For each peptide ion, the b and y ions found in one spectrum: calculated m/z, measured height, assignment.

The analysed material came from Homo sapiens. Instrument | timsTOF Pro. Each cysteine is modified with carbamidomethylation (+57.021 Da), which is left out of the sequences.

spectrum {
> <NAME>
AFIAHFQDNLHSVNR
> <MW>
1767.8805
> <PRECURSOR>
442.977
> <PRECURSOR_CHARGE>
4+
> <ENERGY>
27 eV
(289.162 0.516) (y2) | (306.664 0.587) (y5(2+)) | (332.197 0.825) (b3) | (344.184 0.474) (b6(2+)) | (388.230 0.577) (y3)
(408.214 0.773) (b7(2+)) | (475.262 0.722) (y4) | (612.321 0.680) (y5) | (615.305 1.000) (y10(2+)) | (725.405 0.443) (y6)
(839.448 0.371) (y7) | (954.475 0.691) (y8) | (1082.534 0.608) (y9) | (1229.602 0.722) (y10)
}

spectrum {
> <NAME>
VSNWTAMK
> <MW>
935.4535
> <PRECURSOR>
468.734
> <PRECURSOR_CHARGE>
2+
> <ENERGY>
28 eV
(278.153 0.669) (y2) | (349.190 0.448) (y3) | (450.238 0.678) (y4) | (487.230 0.691) (b4) | (588.278 0.135) (b5)
(636.317 0.565) (y5) | (659.315 0.335) (b6) | (750.360 1.000) (y6) | (837.392 0.457) (y7)
}

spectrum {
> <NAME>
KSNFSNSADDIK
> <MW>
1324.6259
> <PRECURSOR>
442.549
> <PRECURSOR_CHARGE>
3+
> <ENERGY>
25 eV
(260.197 0.687) (y2) | (324.664 0.922) (y6(2+)) | (330.177 0.896) (b3) | (375.224 1.000) (y3) | (477.246 0.600) (b4)
(490.251 0.644) (y4) | (561.288 0.591) (y5) | (564.278 0.765) (b5) | (648.320 0.774) (y6) | (678.321 0.513) (b6)
(762.363 0.287) (y7) | (765.353 0.548) (b7) | (849.395 0.409) (y8)
}

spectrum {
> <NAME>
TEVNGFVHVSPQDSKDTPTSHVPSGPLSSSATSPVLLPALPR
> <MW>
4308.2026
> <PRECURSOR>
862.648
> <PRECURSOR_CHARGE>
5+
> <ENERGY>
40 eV
(272.172 0.703) (y2) | (277.176 0.872) (y5(2+)) | (330.166 0.723) (b3) | (385.256 0.615) (y3) | (444.209 0.541) (b4)
(456.293 0.534) (y4) | (488.321 0.892) (y9(2+)) | (553.346 0.615) (y5) | (648.299 0.432) (b6) | (661.396 0.521) (y13(2+))
(666.430 1.000) (y6) | (749.352 0.973) (b14(2+)) | (779.514 0.426) (y7) | (878.582 0.547) (y8) | (884.426 0.432) (b8)
(974.049 0.547) (y20(2+)) | (975.635 0.703) (y9) | (983.495 0.284) (b9) | (1062.667 0.331) (y10) | (1064.003 0.473) (b20(2+))
(1070.526 0.257) (b10) | (1163.715 0.176) (y11) | (1234.752 0.182) (y12)
}

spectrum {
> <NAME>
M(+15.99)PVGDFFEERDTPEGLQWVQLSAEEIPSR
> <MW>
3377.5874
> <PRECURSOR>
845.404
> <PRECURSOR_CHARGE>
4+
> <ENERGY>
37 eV
(359.204 0.404) (y3) | (401.209 0.819) (y7(2+)) | (472.288 1.000) (y4) | (516.212 0.235) (b5) | (601.330 0.566) (y5)
(614.830 0.572) (y11(2+)) | (663.281 0.548) (b6) | (707.870 0.572) (y12(2+)) | (720.809 0.482) (b12(2+)) | (730.373 0.663) (y6)
(801.410 0.928) (y7) | (810.349 0.277) (b7) | (833.856 0.741) (b14(2+)) | (862.367 0.500) (b15(2+)) | (888.442 0.632) (y8)
(918.909 0.530) (b16(2+)) | (982.938 0.843) (b17(2+)) | (1001.526 0.271) (y9) | (1075.978 0.994) (b18(2+)) | (1125.512 0.512) (b19(2+))
(1129.585 0.440) (y10) | (1189.542 0.548) (b20(2+)) | (1228.653 0.133) (y11) | (1246.084 0.524) (b21(2+))
}

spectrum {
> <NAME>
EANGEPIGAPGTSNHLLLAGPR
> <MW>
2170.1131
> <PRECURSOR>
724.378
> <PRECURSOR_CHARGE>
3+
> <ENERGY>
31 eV
(201.087 0.095) (b2) | (315.130 0.183) (b3) | (329.193 0.137) (y3) | (372.151 0.169) (b4) | (400.230 0.165) (y4)
(438.774 0.203) (y8(2+)) | (501.194 0.646) (b5) | (513.314 0.256) (y5) | (539.312 0.175) (y10(2+)) | (589.836 0.113) (y11(2+))
(598.247 0.115) (b6) | (618.346 0.137) (y12(2+)) | (626.398 0.158) (y6) | (666.873 0.578) (y13(2+)) | (702.391 0.385) (y14(2+))
(711.331 0.065) (b7) | (716.826 0.092) (b15(2+)) | (730.902 0.565) (y15(2+)) | (739.482 0.109) (y7) | (787.444 0.149) (y16(2+))
(835.970 1.000) (y17(2+)) | (839.389 0.056) (b9) | (876.541 0.093) (y8) | (900.492 0.113) (y18(2+)) | (929.003 0.096) (y19(2+))
(986.024 0.084) (y20(2+)) | (990.584 0.158) (y9) | (999.008 0.109) (b21(2+)) | (1077.616 0.062) (y10) | (1178.664 0.107) (y11)
(1181.543 0.054) (b13) | (1235.686 0.092) (y12) | (1295.586 0.115) (b14) | (1332.738 0.194) (y13)
}

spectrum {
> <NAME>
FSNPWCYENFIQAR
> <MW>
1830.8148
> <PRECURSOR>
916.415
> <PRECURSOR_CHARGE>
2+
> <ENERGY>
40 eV
(349.151 1.000) (b3) | (487.299 0.908) (y4) | (634.367 0.965) (y5) | (748.410 0.563) (y6) | (877.453 0.632) (y7)
(1040.516 0.655) (y8) | (1200.547 0.782) (y9) | (1483.679 0.264) (y11)
}

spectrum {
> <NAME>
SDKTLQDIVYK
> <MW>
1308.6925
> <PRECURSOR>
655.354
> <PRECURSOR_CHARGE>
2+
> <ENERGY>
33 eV
(310.176 0.705) (y2) | (409.245 0.289) (y3) | (432.209 0.736) (b4) | (522.329 0.057) (y4) | (545.293 0.428) (b5)
(637.356 0.189) (y5) | (765.414 0.403) (y6) | (788.378 0.308) (b7) | (878.498 1.000) (y7) | (901.463 0.264) (b8)
(979.546 0.333) (y8) | (1000.531 0.409) (b9) | (1107.641 0.365) (y9) | (1163.594 0.201) (b10)
}

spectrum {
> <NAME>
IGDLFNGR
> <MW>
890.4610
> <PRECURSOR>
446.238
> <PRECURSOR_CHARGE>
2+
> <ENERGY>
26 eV
(346.183 0.473) (y3) | (493.252 0.405) (y4) | (606.336 0.565) (y5) | (721.363 0.885) (y6) | (778.384 1.000) (y7)
}

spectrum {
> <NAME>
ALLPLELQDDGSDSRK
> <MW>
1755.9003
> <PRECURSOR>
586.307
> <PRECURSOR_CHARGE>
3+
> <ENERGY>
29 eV
(298.213 0.065) (b3) | (325.167 0.215) (y6(2+)) | (390.246 0.276) (y3) | (395.265 0.120) (b4) | (440.194 0.205) (y8(2+))
(504.223 0.122) (y9(2+)) | (505.273 0.166) (y4) | (508.349 0.050) (b5) | (560.765 0.092) (y10(2+)) | (592.305 0.117) (y5)
(625.286 0.125) (y11(2+)) | (637.392 0.022) (b6) | (649.326 0.270) (y6) | (681.828 0.201) (y12(2+)) | (730.355 1.000) (y13(2+))
(750.476 0.085) (b7) | (764.353 0.205) (y7) | (786.897 0.221) (y14(2+)) | (878.535 0.059) (b8) | (879.380 0.155) (y8)
(1007.439 0.161) (y9) | (1120.523 0.184) (y10) | (1249.566 0.071) (y11)
}

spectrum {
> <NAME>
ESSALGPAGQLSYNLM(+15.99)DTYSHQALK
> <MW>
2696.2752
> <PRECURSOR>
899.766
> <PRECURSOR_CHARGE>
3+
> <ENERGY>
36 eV
(304.114 0.960) (b3) | (342.195 0.296) (y6(2+)) | (375.151 0.118) (b4) | (459.293 0.243) (y4) | (488.235 0.888) (b5)
(545.257 0.145) (b6) | (596.352 0.375) (y5) | (605.282 0.665) (y10(2+)) | (683.383 0.559) (y6) | (713.346 0.928) (b8)
(718.846 0.342) (y12(2+)) | (770.368 0.579) (b9) | (800.377 0.474) (y13(2+)) | (898.427 0.645) (b10) | (900.435 0.763) (y15(2+))
(947.495 0.329) (y8) | (992.975 0.290) (y17(2+)) | (1011.511 0.335) (b11) | (1062.521 0.355) (y9) | (1077.020 0.967) (y19(2+))
(1098.543 0.553) (b12) | (1105.531 1.000) (y20(2+)) | (1162.073 0.309) (y21(2+)) | (1209.557 0.158) (y10)
}